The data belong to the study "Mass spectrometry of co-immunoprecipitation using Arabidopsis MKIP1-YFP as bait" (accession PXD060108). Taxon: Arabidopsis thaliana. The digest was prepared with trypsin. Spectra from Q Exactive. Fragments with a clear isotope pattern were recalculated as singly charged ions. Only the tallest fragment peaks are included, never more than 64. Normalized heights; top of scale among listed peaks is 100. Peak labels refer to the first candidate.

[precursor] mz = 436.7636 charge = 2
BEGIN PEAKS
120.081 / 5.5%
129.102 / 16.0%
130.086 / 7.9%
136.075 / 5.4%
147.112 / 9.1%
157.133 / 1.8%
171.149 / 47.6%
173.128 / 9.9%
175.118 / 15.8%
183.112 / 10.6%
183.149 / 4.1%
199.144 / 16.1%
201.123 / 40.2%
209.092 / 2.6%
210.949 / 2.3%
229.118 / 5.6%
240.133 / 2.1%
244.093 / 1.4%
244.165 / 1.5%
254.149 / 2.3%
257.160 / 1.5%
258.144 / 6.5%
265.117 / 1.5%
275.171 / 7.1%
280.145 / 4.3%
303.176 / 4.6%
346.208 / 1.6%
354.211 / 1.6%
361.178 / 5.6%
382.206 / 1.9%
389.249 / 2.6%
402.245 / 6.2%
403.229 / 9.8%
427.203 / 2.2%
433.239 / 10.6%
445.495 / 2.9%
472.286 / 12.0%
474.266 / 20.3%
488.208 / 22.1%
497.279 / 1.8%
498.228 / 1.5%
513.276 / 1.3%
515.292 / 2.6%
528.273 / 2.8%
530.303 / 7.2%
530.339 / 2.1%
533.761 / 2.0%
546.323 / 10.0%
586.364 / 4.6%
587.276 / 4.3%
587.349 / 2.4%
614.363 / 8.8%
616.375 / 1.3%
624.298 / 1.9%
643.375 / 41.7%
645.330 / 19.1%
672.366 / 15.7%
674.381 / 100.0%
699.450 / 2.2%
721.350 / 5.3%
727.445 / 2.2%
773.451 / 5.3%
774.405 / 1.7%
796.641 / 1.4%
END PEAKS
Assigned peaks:
y1 +K	147.11
y2 +Q	275.17
y3 +A	346.21
y4 +G	403.23
y5 +A	474.27
y6 +L	587.35
y7 +S	674.38
y8 +V	773.45
b2 +VV	199.14
y1-H2O	129.10
y1-NH3	130.09
y2-H2O	257.16
y2-NH3	258.14
a2	171.15
int(SL-CO)	173.13
int(SL-H2O)	183.11
int(SL)	201.12
Best candidate: VVSLAGAQK
Posterior probability: 0.99
Other contenders: none found
Calculated mass: 871.5127 Da | Precursor error: -0.1 ppm | Intensity explained: 54% | Stretches of unproven order: none